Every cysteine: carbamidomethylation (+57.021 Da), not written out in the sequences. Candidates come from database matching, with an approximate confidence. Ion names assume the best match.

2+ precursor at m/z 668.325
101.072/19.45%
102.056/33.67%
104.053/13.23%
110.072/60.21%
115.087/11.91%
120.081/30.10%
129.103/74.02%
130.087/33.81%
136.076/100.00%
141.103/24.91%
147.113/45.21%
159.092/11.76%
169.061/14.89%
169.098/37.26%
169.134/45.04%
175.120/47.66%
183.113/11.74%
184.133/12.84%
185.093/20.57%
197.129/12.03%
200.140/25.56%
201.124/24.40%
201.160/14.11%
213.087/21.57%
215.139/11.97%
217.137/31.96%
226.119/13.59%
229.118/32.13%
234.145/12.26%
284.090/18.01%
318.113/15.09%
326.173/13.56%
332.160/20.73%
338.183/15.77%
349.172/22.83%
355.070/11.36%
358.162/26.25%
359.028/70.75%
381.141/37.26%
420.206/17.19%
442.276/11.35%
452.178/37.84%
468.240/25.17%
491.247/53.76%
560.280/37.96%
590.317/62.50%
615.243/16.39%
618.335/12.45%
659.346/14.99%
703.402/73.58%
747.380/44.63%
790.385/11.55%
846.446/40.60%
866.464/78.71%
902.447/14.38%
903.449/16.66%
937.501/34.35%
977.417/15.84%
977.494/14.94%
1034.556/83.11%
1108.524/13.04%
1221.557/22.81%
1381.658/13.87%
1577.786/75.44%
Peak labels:
  147.113 y1 +K
  349.172 y3 +SD
  420.206 y4 +A
  491.247 y5 +A
  590.317 y6 +V
  703.402 y7 +L
  866.464 y8 +Y
  937.501 y9 +A
  1034.556 y10 +P
  129.103 y1-18
  130.087 y1-17
  169.061 b2-18
  284.090 b3-18
  381.141 b4-18
  452.178 b5-18
  615.243 b6-18
  102.056 a1
  332.160 int(PAY)
  136.076 Imm-Y
Match: EGDPAYLVAASDK
Certainty: confident, 99%
Explained intensity: 44%
Bonds covered: 9 of 12
From protein: UDP-glucose 4-epimerase (Tb11.02.0330, Q386N7)
Location: 336-348
Taxon: Trypanosoma brucei
Order taken from the database: E1-D3, S11-D12

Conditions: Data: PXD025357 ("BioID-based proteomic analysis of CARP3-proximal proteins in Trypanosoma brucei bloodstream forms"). The material is from Trypanosoma brucei. The study asks which proteins lie close to the flagellar tip protein CARP3, which is needed for social motility and tsetse fly salivary gland colonization in Trypanosoma brucei. Sample conditions: material: cells; time: bloodstream form. Digestion: trypsin. The data come from Q Exactive. Charge deconvolution was applied to those fragments whose charge was readable.